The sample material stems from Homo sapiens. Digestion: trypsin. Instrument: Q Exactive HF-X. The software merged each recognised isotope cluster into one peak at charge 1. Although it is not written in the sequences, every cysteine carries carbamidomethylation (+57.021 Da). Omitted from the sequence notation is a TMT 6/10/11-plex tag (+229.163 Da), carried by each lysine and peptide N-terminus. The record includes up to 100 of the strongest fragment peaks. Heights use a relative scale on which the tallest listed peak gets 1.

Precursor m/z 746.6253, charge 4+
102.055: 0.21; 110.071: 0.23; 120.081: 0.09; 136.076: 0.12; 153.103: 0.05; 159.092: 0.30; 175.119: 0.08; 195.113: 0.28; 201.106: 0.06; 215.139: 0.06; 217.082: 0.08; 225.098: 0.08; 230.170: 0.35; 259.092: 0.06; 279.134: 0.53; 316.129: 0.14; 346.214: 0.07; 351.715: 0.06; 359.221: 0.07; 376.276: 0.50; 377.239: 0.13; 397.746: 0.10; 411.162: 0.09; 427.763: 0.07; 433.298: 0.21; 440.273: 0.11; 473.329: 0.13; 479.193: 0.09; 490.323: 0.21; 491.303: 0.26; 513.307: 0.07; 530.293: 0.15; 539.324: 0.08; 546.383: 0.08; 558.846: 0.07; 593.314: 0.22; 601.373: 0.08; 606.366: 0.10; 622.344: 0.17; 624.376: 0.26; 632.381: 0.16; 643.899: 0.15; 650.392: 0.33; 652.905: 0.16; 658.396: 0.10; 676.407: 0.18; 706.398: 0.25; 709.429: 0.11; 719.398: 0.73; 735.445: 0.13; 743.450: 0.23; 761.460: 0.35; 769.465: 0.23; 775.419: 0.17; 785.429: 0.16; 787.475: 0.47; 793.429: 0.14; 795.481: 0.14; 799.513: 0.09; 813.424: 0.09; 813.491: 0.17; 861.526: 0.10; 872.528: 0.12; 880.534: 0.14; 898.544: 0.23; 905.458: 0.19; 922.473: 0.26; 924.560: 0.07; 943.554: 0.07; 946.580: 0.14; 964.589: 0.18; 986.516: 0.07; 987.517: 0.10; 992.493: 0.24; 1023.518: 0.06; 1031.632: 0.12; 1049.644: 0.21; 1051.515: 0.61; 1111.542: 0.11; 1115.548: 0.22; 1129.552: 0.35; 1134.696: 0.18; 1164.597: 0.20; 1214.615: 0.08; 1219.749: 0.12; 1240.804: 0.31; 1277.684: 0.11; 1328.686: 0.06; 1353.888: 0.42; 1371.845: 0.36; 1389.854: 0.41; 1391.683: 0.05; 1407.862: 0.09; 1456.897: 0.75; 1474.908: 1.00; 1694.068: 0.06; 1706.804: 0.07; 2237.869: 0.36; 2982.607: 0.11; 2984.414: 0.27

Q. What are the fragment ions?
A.
y1 +K 376.276
y2 +D 491.303
y3 +M 622.344
y4 +P 719.398
y6 +GE 905.458
y7 +S 992.493
y8 +H 1129.552
y10 +YV 1391.683
y12 +WE 1706.804
b1 +F 377.239
b3 +SE 593.314
b4 +L 706.398
b5 +S 793.429
b6 +E 922.473
b7 +E 1051.515
b8 +L 1164.597
b9 +L 1277.684
y8-H2O 1111.542
b5-H2O 775.419
a7 1023.518
int(HSGE) 411.162
int(WEY) 479.193
imm E 102.055
imm H 110.071
imm F 120.081
imm Y 136.076
imm W 159.092
tag ion 230.170

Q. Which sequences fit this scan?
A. FSELSEELLWEYVHSGEPMDK - very strong, 99%

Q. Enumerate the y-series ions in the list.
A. y1, y2, y3, y4, y6, y7, y8, y10 and y12.

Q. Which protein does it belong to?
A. Probable bifunctional dTTP/UTP pyrophosphatase/methyltransferase protein (ASMTL, O95671), residues 152 to 172.

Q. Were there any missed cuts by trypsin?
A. There are none.

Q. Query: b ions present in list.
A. b1, b3, b4, b5, b6, b7, b8 and b9.